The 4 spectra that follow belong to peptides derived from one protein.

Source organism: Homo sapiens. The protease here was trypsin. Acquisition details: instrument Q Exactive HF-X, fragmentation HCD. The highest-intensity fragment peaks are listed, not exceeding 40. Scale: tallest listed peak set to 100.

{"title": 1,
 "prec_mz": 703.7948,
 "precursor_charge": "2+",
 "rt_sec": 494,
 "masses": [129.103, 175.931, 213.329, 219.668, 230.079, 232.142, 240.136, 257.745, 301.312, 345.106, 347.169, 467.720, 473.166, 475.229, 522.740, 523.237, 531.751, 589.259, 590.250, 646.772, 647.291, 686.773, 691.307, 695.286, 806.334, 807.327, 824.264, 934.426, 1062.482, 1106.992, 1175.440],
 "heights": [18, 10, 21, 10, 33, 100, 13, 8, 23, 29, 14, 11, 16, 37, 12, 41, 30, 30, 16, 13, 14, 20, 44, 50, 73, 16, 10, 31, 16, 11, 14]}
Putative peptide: NDDQKDTDQDGR, 99%
Ion assignments: 230.079 (b2+), 232.142 (y2+), 345.106 (b3+), 347.169 (y3+), 467.720 (y8++), 473.166 (b4+), 475.229 (y4+), 522.740 (y9-H2O++), 523.237 (y9-NH3++), 531.751 (y9++), 589.259 (y10++), 590.250 (y5+), 646.772 (y11++), 691.307 (y6+), 695.286 (precursor-NH3++), 806.334 (y7+), 934.426 (y8+), 1062.482 (y9+), 1175.440 (b10+)

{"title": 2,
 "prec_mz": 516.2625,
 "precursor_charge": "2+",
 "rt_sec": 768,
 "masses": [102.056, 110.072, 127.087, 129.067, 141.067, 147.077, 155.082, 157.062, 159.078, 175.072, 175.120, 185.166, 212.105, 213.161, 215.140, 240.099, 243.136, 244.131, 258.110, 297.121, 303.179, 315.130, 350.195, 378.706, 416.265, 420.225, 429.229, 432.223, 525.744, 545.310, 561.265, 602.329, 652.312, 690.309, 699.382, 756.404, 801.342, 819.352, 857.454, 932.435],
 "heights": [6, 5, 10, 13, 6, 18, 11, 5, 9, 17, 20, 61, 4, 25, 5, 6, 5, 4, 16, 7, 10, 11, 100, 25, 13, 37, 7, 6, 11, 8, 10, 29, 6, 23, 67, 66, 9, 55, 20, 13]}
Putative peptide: SSTGPGEQLR, 99%
Ion assignments: 102.056 (Imm-E), 127.087 (int. GP-CO), 141.067 (int. TG-H2O), 147.077 (a2+), 155.082 (int. GP), 157.062 (b2-H2O+), 159.078 (int. TG), 175.072 (b2+), 175.120 (y1+), 212.105 (int. GPG), 258.110 (b3-H2O+), 315.130 (b4-H2O+), 350.195 (y6++), 378.706 (y7++), 416.265 (y3+), 420.225 (y8-H2O++), 429.229 (y8++), 545.310 (y4+), 602.329 (y5+), 699.382 (y6+), 756.404 (y7+), 857.454 (y8+)

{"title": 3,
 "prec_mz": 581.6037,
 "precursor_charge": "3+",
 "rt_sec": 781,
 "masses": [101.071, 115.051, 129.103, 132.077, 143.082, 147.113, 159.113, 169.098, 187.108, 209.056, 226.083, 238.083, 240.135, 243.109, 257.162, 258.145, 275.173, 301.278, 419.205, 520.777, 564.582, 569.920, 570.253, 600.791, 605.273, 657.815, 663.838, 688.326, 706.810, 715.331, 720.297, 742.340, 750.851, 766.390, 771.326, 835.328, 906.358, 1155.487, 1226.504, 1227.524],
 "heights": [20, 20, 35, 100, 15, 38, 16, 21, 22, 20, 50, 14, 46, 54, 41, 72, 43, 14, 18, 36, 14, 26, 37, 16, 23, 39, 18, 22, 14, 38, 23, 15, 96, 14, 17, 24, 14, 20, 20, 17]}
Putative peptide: NQADNC(+57.02)PRVPNSDQK, 99%
Ion assignments: 101.071 (Imm-Q), 129.103 (y1-H2O+), 147.113 (y1+), 226.083 (b2-NH3+), 243.109 (b2+), 257.162 (y2-H2O+), 258.145 (y2-NH3+), 275.173 (y2+), 520.777 (y9++), 600.791 (y10++), 657.815 (y11++), 688.326 (y6+), 706.810 (y12-NH3++), 715.331 (y12++), 742.340 (y13-NH3++), 750.851 (y13++)

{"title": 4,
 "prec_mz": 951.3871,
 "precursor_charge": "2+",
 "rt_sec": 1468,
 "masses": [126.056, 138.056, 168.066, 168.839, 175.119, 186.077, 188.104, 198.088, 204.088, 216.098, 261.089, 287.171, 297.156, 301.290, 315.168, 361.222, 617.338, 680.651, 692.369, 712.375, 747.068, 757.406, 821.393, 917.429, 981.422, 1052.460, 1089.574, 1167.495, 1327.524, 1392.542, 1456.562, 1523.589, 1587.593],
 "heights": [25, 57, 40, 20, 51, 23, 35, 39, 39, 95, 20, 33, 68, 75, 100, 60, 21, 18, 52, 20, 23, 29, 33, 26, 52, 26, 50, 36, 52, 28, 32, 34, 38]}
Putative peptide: NTVMEC(+57.02)DAC(+57.02)GM(+15.99)QQSVR, 99%
Ion assignments: 175.119 (y1+), 188.104 (a2+), 198.088 (b2-H2O+), 216.098 (b2+), 261.089 (int. ME), 287.171 (a3+), 297.156 (b3-H2O+), 315.168 (b3+), 361.222 (y3+), 617.338 (y5+), 821.393 (y7+), 917.429 (y8-CH4SO+), 981.422 (y8+), 1052.460 (y9+), 1167.495 (y10+), 1327.524 (y11+), 1456.562 (y12+), 1587.593 (y13+)

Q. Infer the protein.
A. Cartilage oligomeric matrix protein (COMP, P49747).

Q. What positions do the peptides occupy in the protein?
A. NTVMECDACGMQQSVR (64-79), NDDQKDTDQDGR (356-367), NQADNCPRVPNSDQK (382-396), SSTGPGEQLR (642-651).

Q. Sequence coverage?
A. Coverage = 53/757 residues = 7%.